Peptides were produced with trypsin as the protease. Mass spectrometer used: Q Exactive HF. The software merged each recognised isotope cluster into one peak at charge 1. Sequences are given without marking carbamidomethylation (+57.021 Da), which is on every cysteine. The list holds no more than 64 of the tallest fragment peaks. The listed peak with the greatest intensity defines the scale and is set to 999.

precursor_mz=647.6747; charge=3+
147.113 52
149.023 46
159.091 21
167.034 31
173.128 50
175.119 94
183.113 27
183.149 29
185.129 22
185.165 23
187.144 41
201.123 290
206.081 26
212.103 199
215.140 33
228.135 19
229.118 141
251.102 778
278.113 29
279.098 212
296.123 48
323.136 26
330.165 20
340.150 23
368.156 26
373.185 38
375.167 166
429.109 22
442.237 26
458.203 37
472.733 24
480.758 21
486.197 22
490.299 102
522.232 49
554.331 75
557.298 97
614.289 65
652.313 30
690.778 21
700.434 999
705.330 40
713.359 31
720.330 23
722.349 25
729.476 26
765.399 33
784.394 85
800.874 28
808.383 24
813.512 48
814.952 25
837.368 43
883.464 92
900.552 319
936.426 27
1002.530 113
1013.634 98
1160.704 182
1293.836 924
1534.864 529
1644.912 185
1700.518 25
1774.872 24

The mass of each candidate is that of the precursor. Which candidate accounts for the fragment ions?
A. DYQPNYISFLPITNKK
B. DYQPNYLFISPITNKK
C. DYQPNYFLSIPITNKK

Option C: DYQPNYFLSIPITNKK. Match counts for b and y ions: 7 for A, 7 for B and 9 for C.

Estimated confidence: high
Fragment assignments: y1 147.113, y4 490.299, y6 700.434, y7 813.512, y8 900.552, y9 1013.634, y10 1160.704, y13 1534.864, b2 279.098, y14-H2O 1644.912, b4-H2O 486.197, a2 251.102, internal LS-CO 173.128, internal LS-H2O 183.113, internal IT-CO 187.144, internal LS 201.123, internal PN 212.103, internal IT 215.140, internal NY 278.113, internal PNY 375.167, internal PNYF 522.232, internal PITNK 554.331, internal PNYFLS 722.349